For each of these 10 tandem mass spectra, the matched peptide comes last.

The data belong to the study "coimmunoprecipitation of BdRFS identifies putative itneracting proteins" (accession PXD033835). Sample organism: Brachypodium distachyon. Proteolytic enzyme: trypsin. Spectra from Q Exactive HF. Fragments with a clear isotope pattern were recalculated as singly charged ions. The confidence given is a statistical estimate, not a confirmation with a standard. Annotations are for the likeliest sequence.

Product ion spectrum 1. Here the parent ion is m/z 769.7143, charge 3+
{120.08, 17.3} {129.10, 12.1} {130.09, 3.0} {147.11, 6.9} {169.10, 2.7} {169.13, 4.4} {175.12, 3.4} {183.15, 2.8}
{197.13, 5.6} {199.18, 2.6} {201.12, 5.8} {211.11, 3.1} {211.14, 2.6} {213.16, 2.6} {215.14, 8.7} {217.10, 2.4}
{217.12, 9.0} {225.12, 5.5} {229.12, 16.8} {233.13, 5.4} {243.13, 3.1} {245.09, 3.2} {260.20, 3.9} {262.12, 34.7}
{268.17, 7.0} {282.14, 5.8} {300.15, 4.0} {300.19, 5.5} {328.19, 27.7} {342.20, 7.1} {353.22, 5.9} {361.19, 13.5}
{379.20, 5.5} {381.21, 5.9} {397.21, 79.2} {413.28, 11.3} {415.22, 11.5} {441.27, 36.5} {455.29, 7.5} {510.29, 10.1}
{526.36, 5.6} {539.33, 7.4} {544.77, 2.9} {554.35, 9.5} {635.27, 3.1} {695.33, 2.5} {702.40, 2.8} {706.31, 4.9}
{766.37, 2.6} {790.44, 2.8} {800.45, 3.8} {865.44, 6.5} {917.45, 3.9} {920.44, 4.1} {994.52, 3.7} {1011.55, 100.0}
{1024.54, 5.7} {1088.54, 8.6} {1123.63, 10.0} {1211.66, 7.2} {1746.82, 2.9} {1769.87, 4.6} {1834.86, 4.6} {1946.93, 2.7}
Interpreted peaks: {"147.11": "y1", "260.20": "y2", "790.44": "y8", "1123.63": "y11", "1746.82": "y17", "917.45": "y18(2+)", "1946.93": "y19", "262.12": "b2", "361.19": "b3", "129.10": "y1-H2O", "130.09": "y1-NH3", "1769.87": "y18-CH4SO", "245.09": "b2-NH3", "120.08": "imm F"}
Best hit: FNVLSGTSM(ox)AC(cam)PHVSGIAAMLK
Estimated confidence: 90%
Alternatives: none found
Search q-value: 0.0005 | Measured neutral mass: 2306.121 Da | Order not shown by the fragments: F1-N2, G6-C11, P12-V14, S15-M20

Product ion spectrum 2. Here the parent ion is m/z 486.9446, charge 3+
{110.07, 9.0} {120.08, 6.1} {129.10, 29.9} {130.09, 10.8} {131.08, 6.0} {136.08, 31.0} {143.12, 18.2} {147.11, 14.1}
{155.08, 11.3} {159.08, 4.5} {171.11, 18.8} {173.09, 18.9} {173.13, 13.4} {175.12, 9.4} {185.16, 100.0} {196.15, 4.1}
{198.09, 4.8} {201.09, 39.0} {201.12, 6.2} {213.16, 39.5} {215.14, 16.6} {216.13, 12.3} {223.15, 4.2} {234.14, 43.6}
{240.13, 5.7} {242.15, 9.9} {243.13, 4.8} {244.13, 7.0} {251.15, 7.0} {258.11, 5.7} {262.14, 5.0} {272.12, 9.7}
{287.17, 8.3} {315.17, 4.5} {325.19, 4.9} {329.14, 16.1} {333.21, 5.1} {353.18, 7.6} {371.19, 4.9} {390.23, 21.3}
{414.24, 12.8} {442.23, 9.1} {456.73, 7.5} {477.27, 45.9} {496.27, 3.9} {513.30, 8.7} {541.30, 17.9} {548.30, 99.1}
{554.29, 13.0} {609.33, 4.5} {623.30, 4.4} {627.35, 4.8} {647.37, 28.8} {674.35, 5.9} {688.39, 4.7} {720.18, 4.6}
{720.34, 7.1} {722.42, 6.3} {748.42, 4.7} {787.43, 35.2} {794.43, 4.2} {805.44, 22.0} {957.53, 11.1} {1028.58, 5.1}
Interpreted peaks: {"147.11": "y1", "234.14": "y2", "333.21": "y3", "390.23": "y4", "477.27": "y5", "548.30": "y6", "647.37": "y7", "748.42": "y8", "805.44": "y9", "213.16": "b2", "541.30": "b6", "129.10": "y1-H2O", "130.09": "y1-NH3", "216.13": "y2-H2O", "787.43": "y9-H2O", "957.53": "y11-H2O", "185.16": "a2", "131.08": "int(GT-CO)", "143.12": "int(VA-CO)", "159.08": "int(GT)", "171.11": "int(VA)", "173.09": "int(AE-CO)", "173.13": "int(TV-CO)", "201.09": "int(AE)", "201.12": "int(TV)", "242.15": "int(AGI)", "244.13": "int(SGV)", "258.11": "int(EAG)", "272.12": "int(AEA)", "315.17": "int(VASG)", "329.14": "int(AEAG)", "371.19": "int(VAEA)"}
Best hit: LVAEAGIGTVASGVSK
Estimated confidence: 99%
Alternatives: none found
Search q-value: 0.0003 | Measured neutral mass: 1457.812 Da | Order not shown by the fragments: L1-V2, A3-G6

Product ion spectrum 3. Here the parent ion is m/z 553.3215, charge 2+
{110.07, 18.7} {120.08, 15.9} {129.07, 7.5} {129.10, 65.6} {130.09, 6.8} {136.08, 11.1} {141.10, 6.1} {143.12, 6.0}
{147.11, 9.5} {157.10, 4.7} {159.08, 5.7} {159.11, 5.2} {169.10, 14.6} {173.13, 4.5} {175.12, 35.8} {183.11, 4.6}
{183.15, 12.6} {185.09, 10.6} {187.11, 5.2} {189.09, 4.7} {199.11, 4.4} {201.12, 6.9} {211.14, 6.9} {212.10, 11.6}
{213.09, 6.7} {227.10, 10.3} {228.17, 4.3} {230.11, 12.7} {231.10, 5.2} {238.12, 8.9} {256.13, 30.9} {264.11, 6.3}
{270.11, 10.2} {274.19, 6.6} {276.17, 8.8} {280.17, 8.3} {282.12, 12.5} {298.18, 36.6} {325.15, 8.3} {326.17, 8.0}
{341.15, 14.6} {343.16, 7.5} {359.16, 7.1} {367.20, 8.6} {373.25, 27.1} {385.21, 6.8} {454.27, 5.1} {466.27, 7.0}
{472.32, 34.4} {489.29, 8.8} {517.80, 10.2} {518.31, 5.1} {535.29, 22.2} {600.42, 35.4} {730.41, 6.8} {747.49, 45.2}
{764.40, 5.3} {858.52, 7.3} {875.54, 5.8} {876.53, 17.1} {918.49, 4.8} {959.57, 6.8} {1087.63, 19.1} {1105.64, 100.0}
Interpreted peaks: {"175.12": "y1", "274.19": "y2", "472.32": "y4", "600.42": "y5", "747.49": "y6", "876.53": "y7", "517.80": "y9(2+)", "129.07": "b2", "230.11": "b3", "359.16": "b4", "367.20": "b7(2+)", "858.52": "y7-H2O", "959.57": "y8-H2O", "212.10": "b3-H2O", "341.15": "b4-H2O", "1105.64": "precursor", "120.08": "imm F"}
Best hit: AGTEFKVVVR
Estimated confidence: 99%
Alternatives: none found
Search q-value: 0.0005 | Measured neutral mass: 1104.628 Da | Order not shown by the fragments: none

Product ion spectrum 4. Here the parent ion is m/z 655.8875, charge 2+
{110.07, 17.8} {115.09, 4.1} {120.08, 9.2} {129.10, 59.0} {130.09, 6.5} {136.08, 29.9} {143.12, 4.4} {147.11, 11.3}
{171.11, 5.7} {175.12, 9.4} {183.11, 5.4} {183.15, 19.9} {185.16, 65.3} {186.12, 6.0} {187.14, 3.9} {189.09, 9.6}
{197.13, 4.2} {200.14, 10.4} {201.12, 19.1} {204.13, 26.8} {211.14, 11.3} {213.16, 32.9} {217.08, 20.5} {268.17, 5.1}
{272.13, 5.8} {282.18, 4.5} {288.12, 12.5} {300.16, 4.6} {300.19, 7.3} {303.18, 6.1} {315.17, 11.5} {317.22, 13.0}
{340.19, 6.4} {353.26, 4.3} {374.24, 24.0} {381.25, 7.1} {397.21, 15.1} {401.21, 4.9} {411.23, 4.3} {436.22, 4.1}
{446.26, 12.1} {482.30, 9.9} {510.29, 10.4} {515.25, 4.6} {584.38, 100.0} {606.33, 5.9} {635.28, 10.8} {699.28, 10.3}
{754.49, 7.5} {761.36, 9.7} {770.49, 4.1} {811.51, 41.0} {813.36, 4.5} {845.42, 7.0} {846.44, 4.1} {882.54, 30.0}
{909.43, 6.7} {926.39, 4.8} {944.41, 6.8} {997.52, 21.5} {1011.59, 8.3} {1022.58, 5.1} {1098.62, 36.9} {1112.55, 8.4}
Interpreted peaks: {"147.11": "y1", "204.13": "y2", "317.22": "y3", "374.24": "y4", "584.38": "y6", "754.49": "y8", "811.51": "y9", "882.54": "y10", "1011.59": "y11", "1098.62": "y12", "213.16": "b2", "300.19": "b3", "129.10": "y1-H2O", "130.09": "y1-NH3", "186.12": "y2-H2O", "282.18": "b3-H2O", "411.23": "b4-H2O", "185.16": "a2", "143.12": "int(GI-CO)", "171.11": "int(GI)", "183.11": "int(LS-H2O)", "183.15": "int(IP-CO)", "189.09": "int(SE-CO)", "201.12": "int(LS)", "211.14": "int(IP)", "217.08": "int(SE)", "268.17": "int(GIP)", "288.12": "int(SEA)", "381.25": "int(GIPI)", "401.21": "int(LSEA)"}
Best hit: VLSEAGGIPIGIGK
Estimated confidence: 99%
Alternatives: none found
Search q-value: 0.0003 | Measured neutral mass: 1309.760 Da | Order not shown by the fragments: V1-L2, G7-I8, P9-I10

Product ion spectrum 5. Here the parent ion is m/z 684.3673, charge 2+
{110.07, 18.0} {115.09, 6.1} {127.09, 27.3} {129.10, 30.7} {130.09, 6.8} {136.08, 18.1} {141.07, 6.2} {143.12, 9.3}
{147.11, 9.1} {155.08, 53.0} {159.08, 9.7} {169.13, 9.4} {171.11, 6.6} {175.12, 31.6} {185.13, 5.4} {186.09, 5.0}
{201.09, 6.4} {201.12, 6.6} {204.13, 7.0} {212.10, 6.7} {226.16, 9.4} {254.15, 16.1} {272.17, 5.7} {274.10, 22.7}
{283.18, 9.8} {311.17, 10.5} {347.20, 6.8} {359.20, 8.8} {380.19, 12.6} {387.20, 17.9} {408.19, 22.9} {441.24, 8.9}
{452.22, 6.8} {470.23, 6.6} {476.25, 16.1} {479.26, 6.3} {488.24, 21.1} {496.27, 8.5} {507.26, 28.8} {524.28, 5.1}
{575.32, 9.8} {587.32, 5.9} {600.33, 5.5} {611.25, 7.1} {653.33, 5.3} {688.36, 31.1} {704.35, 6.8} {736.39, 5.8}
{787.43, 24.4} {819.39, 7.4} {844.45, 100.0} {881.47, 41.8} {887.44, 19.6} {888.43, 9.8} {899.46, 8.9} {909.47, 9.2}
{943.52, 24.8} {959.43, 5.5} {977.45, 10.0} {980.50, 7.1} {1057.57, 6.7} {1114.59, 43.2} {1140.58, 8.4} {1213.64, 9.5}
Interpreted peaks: {"175.12": "y1", "387.20": "y3", "488.24": "y4", "587.32": "y5", "688.36": "y6", "787.43": "y7", "844.45": "y8", "943.52": "y9", "1057.57": "y10", "1114.59": "y11", "1213.64": "y12", "155.08": "b2", "254.15": "b3", "311.17": "b4", "524.28": "b6", "470.23": "y4-H2O", "408.19": "b5-NH3", "507.26": "b6-NH3", "127.09": "a2", "226.16": "a3", "283.18": "a4", "201.12": "int(VT)"}
Best hit: GPVGNVGVTVTPDR
Estimated confidence: 99%
Alternatives: none found
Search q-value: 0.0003 | Measured neutral mass: 1366.720 Da | Order not shown by the fragments: G1-P2, P12-D13

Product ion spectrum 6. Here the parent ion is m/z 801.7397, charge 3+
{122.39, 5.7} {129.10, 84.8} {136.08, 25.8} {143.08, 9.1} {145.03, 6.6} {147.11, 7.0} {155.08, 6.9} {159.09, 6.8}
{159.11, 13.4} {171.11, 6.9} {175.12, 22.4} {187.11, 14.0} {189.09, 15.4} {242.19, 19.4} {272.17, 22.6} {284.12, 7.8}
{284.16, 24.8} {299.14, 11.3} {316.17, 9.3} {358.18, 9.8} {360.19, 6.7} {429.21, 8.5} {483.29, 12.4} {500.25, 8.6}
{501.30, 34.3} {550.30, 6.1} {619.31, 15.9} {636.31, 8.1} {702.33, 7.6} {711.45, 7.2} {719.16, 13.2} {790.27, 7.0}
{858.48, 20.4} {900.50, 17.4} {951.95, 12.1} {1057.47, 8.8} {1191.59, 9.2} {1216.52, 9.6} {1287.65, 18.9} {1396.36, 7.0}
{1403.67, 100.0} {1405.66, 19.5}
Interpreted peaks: {"175.12": "y1", "1191.59": "y9", "1403.67": "y11", "702.33": "y11(2+)", "951.95": "y16(2+)", "189.09": "b2", "501.30": "b5", "711.45": "b7", "858.48": "b8", "284.16": "b3-H2O", "483.29": "b5-H2O", "143.08": "int(AA)", "242.19": "int(IK)", "284.12": "int(APD)", "429.21": "int(APLM(ox))", "500.25": "int(PLM(ox)AA)", "159.09": "imm W"}
Best hit: STIKAPLM(ox)AAPDWEEKEMALR
Estimated confidence: 90%
Alternatives: none found
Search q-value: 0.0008 | Measured neutral mass: 2402.197 Da | Order not shown by the fragments: S1-T2, I3-A5, P6-L7, P11-D12, W13-L20

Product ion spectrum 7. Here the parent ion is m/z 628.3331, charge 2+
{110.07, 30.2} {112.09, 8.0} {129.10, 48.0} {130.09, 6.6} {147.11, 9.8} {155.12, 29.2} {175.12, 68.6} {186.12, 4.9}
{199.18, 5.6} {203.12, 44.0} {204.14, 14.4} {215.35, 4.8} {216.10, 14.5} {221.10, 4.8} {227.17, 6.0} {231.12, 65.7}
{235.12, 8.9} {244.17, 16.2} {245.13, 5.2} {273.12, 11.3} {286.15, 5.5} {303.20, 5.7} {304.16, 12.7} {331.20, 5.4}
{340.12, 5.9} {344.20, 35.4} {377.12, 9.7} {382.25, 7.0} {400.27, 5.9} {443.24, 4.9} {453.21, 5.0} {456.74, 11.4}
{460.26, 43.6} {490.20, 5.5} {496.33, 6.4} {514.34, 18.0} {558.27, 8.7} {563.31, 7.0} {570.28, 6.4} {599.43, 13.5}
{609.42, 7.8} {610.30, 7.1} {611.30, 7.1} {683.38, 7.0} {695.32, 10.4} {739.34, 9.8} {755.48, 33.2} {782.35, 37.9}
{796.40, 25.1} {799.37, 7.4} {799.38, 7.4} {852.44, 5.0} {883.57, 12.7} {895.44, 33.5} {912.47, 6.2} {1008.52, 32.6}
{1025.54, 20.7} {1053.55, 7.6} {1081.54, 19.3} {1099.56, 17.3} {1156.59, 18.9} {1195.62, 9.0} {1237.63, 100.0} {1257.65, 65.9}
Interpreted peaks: {"175.12": "y1", "304.16": "y2", "460.26": "y3", "799.38": "y6", "912.47": "y7", "456.74": "y7(2+)", "1025.54": "y8", "1156.59": "y9", "231.12": "b2", "344.20": "b3", "796.40": "b7", "1081.54": "b9", "286.15": "y2-H2O", "443.24": "y3-NH3", "558.27": "y4-NH3", "695.32": "y5-NH3", "782.35": "y6-NH3", "895.44": "y7-NH3", "1008.52": "y8-NH3", "570.28": "y9-NH3(2+)", "203.12": "a2", "1053.55": "a9", "199.18": "int(IL-CO)", "227.17": "int(IL)", "245.13": "int(MI)", "340.12": "int(SHD)", "453.21": "int(LSHD)", "110.07": "imm H", "112.09": "imm R-NH3"}
Best hit: VMILSHDRER
Estimated confidence: 99%
Alternatives: none found
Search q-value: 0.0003 | Measured neutral mass: 1254.652 Da | Order not shown by the fragments: S5-D7

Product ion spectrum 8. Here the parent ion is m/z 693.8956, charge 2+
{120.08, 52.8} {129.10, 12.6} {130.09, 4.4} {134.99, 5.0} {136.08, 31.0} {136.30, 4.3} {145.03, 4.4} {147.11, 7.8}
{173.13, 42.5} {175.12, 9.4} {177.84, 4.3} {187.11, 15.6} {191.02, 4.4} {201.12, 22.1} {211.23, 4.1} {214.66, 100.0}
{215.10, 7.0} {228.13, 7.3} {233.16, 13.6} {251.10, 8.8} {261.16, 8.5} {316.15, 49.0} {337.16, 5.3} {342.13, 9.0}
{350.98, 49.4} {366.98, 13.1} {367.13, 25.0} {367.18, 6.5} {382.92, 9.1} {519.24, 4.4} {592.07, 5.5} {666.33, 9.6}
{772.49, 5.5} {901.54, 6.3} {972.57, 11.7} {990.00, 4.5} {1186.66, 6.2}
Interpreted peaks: {"147.11": "y1", "772.49": "y8", "901.54": "y9", "972.57": "y10", "1186.66": "y12", "201.12": "b2", "316.15": "b3", "129.10": "y1-H2O", "130.09": "y1-NH3", "173.13": "a2", "228.13": "int(GLG)"}
Best hit: SLDVAESGLGVLVK
Estimated confidence: 90%
Alternatives: none found
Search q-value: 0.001 | Measured neutral mass: 1385.777 Da | Order not shown by the fragments: S1-L2, S7-V13

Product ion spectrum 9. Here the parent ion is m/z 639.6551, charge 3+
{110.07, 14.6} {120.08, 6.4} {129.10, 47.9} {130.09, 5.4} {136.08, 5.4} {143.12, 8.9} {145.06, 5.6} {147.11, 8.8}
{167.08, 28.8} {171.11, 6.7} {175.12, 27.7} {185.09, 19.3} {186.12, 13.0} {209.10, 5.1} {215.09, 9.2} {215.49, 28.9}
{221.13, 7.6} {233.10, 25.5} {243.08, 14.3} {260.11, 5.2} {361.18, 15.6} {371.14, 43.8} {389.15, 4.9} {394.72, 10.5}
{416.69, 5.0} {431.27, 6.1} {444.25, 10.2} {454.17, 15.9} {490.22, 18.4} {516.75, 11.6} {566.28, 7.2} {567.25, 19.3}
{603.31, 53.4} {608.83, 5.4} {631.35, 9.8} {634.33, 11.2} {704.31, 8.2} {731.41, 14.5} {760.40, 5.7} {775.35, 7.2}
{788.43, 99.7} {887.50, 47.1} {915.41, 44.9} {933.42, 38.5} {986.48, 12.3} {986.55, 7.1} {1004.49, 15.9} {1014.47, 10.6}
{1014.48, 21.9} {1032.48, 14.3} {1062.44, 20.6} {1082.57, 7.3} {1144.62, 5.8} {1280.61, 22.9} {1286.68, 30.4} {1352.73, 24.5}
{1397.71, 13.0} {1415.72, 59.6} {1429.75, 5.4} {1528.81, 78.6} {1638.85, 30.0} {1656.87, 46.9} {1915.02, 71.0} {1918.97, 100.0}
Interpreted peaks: {"175.12": "y1", "431.27": "y3", "631.35": "y5", "760.40": "y6", "1286.68": "y10", "1415.72": "y11", "1528.81": "y12", "1656.87": "y13", "389.15": "b3", "1397.71": "y11-H2O", "1638.85": "y13-H2O", "243.08": "b2-H2O", "371.14": "b3-H2O", "233.10": "a2"}
Best hit: EMQLEQERIEAEKQR
Estimated confidence: 99%
Alternatives: none found
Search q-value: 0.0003 | Measured neutral mass: 1915.943 Da | Order not shown by the fragments: E1-M2, Q6-I9, A11-E12, K13-Q14

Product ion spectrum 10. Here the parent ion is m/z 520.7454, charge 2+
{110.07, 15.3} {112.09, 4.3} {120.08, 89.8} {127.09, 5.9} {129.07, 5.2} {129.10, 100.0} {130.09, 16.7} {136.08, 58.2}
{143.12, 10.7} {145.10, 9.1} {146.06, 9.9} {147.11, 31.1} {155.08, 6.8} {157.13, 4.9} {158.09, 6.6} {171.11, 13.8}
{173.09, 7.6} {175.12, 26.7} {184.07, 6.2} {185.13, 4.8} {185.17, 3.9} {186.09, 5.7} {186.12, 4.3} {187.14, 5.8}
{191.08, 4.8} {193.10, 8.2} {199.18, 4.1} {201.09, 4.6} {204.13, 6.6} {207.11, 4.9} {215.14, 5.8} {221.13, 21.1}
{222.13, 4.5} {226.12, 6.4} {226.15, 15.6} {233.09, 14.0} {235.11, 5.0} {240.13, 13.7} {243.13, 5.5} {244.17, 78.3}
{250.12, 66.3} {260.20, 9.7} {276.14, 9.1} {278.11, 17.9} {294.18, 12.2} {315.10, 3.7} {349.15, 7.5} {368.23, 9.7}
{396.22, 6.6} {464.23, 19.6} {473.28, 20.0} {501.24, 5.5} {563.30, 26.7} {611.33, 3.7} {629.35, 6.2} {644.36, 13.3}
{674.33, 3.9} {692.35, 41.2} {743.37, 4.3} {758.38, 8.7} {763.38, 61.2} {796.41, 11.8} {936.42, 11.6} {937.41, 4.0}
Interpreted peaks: {"175.12": "y1", "464.23": "y4", "563.30": "y5", "692.35": "y6", "763.38": "y7", "278.11": "b2", "349.15": "b3", "158.09": "y1-NH3", "674.33": "y6-H2O", "250.12": "a2", "112.09": "imm R-NH3", "136.08": "imm Y"}
Best hit: NYAEVSMAR
Estimated confidence: 99%
Alternatives: none found
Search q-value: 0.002 | Measured neutral mass: 1039.476 Da | Order not shown by the fragments: N1-Y2, S6-A8